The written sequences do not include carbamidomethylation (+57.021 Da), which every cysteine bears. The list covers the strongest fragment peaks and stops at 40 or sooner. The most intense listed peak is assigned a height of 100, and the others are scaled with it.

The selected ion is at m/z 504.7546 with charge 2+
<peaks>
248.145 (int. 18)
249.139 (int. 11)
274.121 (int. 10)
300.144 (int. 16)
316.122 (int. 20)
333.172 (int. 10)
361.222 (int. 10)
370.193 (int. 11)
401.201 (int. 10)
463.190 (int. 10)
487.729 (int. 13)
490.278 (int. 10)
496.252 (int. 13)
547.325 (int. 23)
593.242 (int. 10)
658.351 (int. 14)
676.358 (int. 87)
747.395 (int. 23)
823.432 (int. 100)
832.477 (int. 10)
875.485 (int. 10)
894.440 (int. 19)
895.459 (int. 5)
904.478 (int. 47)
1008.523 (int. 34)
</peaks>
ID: NAFEGEITK
Certainty: almost certain
Modified residues: none | Elemental formula: C44H69N11O16 | Calculated mass: 1007.4924 Da | Matched intensity: 44%
Annotation:
internal-GEIT	401.201
y4	490.278
y6-H2O	658.351
y6	676.358
y7	823.432
y8	894.440

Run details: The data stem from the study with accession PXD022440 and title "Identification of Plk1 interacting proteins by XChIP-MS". Species of origin: Xenopus laevis. Sample conditions: material: chromatin immunoprecipitate from sperm nuclei replicated in egg extract; extract: formaldehyde cross-linked chromatin immunoprecipitation, in-gel tryptic digest. Protease used: trypsin. Measured on TripleTOF 4600.